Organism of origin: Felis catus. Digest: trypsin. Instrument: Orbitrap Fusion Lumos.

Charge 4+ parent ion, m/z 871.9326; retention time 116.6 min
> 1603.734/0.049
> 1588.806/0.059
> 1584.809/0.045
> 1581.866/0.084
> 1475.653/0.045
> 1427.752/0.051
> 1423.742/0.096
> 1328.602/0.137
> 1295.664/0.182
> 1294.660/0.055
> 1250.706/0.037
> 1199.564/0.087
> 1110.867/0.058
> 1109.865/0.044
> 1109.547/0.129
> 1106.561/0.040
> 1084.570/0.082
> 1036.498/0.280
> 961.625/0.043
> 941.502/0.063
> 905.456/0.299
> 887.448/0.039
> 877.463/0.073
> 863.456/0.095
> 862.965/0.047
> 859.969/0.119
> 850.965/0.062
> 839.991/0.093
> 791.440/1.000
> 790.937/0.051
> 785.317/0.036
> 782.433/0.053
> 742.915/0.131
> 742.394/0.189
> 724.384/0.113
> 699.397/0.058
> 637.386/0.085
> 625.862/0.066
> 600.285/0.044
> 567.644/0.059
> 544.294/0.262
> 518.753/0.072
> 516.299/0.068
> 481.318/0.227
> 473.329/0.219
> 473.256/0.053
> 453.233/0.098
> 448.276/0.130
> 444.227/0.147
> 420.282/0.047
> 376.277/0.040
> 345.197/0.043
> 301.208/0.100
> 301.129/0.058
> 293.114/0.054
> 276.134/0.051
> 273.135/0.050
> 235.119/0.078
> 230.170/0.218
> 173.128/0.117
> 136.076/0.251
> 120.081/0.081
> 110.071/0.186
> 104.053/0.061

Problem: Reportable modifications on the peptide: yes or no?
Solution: Yes. Modification entry: a TMT 6/10/11-plex tag on the N-terminus, a TMT 6/10/11-plex tag on K22 and a TMT 6/10/11-plex tag on K24.

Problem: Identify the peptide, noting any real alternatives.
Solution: [+229.1629]-DAGAPTYMYEFQYHPSFSSDMK[+229.1629]PK[+229.1629]
Probability: 0.99
Alternative assignments: nothing close

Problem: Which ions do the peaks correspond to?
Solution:
376.277  y1
473.329  y2
961.625  y4
481.318  y4^2+
625.862  y7^2+
699.397  y8^2+
742.915  y9^2+
1581.866  y10
791.440  y10^2+
859.969  y11^2+
941.502  y12^2+
345.197  b1
473.256  b3
544.294  b4
742.394  b6
905.456  b7
1036.498  b8
1199.564  b9
1328.602  b10
1603.734  b12
782.433  y10-H2O^2+
850.965  y11-H2O^2+
724.384  b6-H2O
887.448  b7-H2O
516.299  a4
877.463  a7
235.119  internal-HP
273.135  internal-YH-CO
276.134  internal-FQ
293.114  internal-YE
301.129  internal-YH
785.317  internal-PTYMYE
104.053  M immonium
110.071  H immonium
120.081  F immonium
136.076  Y immonium
230.170  tag ion

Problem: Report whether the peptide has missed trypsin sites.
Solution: No, none.

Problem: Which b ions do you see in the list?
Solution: b1, b3, b4, b6, b7, b8, b9, b10 and b12.